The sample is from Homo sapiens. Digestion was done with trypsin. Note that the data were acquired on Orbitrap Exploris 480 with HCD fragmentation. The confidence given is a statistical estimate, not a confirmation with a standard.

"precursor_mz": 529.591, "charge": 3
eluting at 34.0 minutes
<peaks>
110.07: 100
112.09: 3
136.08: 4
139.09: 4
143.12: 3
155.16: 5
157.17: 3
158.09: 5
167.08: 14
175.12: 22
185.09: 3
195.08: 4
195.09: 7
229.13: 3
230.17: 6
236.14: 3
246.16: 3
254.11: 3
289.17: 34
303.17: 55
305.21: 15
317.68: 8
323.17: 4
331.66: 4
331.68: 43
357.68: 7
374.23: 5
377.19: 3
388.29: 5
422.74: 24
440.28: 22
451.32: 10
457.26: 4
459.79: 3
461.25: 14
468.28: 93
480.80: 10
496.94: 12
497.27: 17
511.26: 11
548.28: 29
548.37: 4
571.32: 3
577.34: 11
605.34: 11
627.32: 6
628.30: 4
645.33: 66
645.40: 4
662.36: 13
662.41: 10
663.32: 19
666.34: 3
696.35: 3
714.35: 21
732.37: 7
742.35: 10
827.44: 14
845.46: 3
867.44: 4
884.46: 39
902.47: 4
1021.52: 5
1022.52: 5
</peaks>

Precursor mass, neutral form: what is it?
1585.751 Da [(m/z − 1.00728) × 3].

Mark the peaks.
{"y1+ +R": 175.12, "y2+ +A": 246.16, "y4+ +SQ": 461.25, "y5+ +S": 548.28, "y6+ +P": 645.33, "y6++": 323.17, "b1+ +[+304.2071]-Y": 468.28, "b2+ +H": 605.34, "b2++": 303.17, "b3+ +G": 662.36, "b3++": 331.68, "y1-NH3+": 158.09, "y2-NH3+": 229.13, "y6-H2O+": 627.32, "y6-NH3+": 628.30, "y7-H3PO4+": 714.35, "y7-H3PO4++": 357.68, "y8-H3PO4+": 827.44, "y9-H3PO4+": 884.46, "y10-H3PO4+": 1021.52, "y10-H3PO4++": 511.26, "b5-H3PO4++": 422.74, "a1+": 440.28, "a2+": 577.34, "precursor-H3PO4+++": 496.94, "PS-H2O internal": 167.08, "PS internal": 185.09, "HG internal": 195.09, "immonium H": 110.07, "immonium R-NH3": 112.09, "immonium Y": 136.08, "intact tag": 305.21, "precursor-H3PO4+++ 13C": 497.27, "y10-H3PO4+ 13C": 1022.52}

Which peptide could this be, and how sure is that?
[+304.2071]-YHGLS[+79.9663]PSSQAR
Reliability: near certain, 99%

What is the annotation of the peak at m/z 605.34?
m/z 605.34 represents b2+, namely the first 2 residues (YH), charge 1+.

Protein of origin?
ATP-dependent DNA helicase Q4 (RECQL4, O94761), residues 319 to 329.

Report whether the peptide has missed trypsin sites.
Zero missed sites.

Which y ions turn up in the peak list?
y1, y2, y4, y5 and y6.